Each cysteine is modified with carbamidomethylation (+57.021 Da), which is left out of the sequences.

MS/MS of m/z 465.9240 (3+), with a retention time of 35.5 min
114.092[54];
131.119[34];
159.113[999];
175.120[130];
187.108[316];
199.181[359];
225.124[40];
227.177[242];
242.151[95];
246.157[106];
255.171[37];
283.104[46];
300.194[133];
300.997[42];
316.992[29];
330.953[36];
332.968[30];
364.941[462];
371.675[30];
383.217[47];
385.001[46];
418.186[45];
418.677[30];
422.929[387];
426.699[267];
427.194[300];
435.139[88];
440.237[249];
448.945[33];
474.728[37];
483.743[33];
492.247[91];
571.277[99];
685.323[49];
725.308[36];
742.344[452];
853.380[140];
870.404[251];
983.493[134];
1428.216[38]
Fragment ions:
| m/z | ion |
|---|---|
| 175.120 | y1 |
| 246.157 | y2 |
| 383.217 | y3 |
| 440.237 | y4 |
| 571.277 | y5 |
| 685.323 | y6 |
| 742.344 | y7 |
| 371.675 | y7²⁺ |
| 870.404 | y8 |
| 983.493 | y9 |
| 492.247 | y9²⁺ |
| 187.108 | b2 |
| 300.194 | b3 |
| 853.380 | y8-NH3 |
| 427.194 | y8-NH3²⁺ |
| 159.113 | a2 |
| 199.181 | LL-CO internal |
| 227.177 | LL internal |
| 242.151 | LQ internal |
Putative IDs:
1. SVLLLQGNMGHAR (99%)
PTMs: none
Precursor mass error: +3.5 ppm
Explained intensity: 70%
Protein: Homeobox protein SIX1 (SIX1, Q15475)
Taxon: Homo sapiens

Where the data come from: The sample originates from Homo sapiens. The data were collected using HCD fragmentation.